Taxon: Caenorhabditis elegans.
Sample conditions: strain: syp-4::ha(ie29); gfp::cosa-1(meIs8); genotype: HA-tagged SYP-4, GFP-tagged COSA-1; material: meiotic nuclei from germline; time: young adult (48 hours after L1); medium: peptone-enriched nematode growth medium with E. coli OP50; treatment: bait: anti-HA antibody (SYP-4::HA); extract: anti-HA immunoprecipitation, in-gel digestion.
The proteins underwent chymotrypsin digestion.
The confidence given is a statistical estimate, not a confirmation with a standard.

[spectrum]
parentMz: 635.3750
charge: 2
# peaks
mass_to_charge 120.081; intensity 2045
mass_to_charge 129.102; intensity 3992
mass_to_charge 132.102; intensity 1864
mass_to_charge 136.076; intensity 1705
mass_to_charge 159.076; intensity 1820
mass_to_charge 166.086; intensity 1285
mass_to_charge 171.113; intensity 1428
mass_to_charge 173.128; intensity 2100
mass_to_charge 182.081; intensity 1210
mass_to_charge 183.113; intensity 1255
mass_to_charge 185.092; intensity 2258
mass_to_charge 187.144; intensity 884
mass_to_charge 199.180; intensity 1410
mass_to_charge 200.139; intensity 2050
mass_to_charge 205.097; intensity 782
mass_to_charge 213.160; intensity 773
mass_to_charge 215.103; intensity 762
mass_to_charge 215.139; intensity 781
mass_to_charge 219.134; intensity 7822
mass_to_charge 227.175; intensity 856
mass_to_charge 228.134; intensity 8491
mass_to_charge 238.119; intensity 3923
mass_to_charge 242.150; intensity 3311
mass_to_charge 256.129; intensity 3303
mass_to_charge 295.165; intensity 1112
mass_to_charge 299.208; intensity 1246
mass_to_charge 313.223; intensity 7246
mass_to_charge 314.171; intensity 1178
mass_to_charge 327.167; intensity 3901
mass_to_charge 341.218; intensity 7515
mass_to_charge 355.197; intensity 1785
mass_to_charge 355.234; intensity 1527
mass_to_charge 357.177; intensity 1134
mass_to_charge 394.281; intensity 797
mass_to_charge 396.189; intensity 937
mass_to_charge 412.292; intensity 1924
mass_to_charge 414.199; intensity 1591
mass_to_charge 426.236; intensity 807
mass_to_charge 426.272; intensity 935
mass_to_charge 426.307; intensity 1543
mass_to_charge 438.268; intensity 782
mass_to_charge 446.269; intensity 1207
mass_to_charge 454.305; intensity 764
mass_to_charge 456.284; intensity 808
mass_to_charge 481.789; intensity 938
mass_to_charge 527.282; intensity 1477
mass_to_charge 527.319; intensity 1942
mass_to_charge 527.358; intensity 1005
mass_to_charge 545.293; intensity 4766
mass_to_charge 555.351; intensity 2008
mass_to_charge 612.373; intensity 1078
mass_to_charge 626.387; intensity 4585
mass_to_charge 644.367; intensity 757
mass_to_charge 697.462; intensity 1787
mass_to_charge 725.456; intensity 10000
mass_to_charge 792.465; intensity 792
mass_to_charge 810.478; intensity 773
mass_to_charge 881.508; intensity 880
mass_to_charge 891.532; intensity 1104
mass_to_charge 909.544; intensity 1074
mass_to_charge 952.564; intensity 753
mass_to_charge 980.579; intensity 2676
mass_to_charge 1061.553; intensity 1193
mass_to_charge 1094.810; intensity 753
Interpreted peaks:
132.10,y1+ +L
219.13,y2+ +S
545.29,y6+
644.37,y7+ +V
171.11,b2+ +VA
299.21,b3+ +K
412.29,b4+ +I
527.32,b5+ +D
626.39,b6+ +V
725.46,b7+ +V
909.54,b9+ +PS
980.58,b10+ +A
527.28,y6-H2O+
394.28,b4-H2O+
891.53,b9-H2O+
446.27,b9-H2O++
481.79,b10-H2O++
697.46,a7+
238.12,int PSA-H2O
256.13,int PSA
313.22,int AKI
314.17,int DVV
327.17,int PSAA
355.20,int VPSA
414.20,int PSAAS
456.28,int KIDV
Proposed sequence: VAKIDVVPSAASL
Posterior probability: 99%
Modified residues: none
Explained intensity: 53%
Neutral mass: 1268.735 Da
Order taken from the database: V1-A2, P8-S9